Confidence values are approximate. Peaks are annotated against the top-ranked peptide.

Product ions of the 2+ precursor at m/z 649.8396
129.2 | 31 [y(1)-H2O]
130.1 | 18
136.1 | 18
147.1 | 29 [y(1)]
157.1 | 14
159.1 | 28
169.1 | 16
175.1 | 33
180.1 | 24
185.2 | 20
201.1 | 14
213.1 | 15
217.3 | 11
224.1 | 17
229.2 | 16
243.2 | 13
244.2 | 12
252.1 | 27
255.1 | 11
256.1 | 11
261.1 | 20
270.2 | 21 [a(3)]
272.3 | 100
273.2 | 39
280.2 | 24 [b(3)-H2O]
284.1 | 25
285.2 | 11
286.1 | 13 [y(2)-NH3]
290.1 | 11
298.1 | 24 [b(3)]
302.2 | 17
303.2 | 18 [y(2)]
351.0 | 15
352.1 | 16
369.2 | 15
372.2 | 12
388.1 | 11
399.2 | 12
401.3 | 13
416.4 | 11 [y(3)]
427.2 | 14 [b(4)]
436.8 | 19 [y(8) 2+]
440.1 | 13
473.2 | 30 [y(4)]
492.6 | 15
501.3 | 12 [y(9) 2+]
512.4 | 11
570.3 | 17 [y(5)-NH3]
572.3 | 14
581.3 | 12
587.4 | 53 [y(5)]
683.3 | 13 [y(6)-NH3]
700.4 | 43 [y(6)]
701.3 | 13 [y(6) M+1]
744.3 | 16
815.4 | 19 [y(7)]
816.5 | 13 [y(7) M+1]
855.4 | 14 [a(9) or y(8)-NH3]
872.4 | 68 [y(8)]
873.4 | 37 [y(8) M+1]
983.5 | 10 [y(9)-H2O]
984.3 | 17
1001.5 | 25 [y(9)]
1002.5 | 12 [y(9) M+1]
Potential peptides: {"[Gln->pyro-Glu]-QSVEGDINGLRK": "99%"}
Mods: cyclisation to pyroglutamate on the N-terminus
Elemental formula: C54H91N17O20
Monoisotopic mass: 1297.6626 Da
From protein: Keratin, type I cytoskeletal 16 (Krt16, Q9Z2K1)
Residues: 210-221
Taxon: Mus musculus
Neutral mass: 1297.665 Da
Order taken from the database: Q1-V3

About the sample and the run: Taxon: Mus musculus. Recorded on Orbitrap Fusion Lumos. Expect fragment mass errors of up to 0.5 m/z.